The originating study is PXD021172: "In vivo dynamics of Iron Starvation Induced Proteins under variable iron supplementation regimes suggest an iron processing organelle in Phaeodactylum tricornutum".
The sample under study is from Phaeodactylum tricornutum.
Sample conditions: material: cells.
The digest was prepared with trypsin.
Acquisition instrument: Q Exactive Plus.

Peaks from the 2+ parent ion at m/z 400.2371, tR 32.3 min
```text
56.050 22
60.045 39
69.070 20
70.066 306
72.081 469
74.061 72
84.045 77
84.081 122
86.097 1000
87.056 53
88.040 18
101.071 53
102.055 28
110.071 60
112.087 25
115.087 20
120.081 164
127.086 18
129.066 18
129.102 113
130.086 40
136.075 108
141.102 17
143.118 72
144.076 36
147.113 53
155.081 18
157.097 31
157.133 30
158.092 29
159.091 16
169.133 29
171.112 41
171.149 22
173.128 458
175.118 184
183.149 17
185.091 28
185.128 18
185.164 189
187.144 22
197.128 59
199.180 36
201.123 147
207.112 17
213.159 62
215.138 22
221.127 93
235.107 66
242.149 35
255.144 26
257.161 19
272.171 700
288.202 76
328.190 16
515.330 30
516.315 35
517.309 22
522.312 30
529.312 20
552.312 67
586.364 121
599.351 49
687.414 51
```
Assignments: imm(L/I) at 86.097, y2 at 272.171, imm(V) at 72.081, a2 at 173.128, imm(P) at 70.066, internal LV-CO at 185.164, y1 at 175.118, b2 at 201.123, internal LV at 213.159, y5 at 599.351, a1 at 60.045, y1-NH3 at 158.092, y2-NH3 at 255.144, imm(R-NH3) at 112.087, imm(D) at 88.040
Peptide: SLLVDPR
Confidence: fair
Precursor neutral mass: 798.460 Da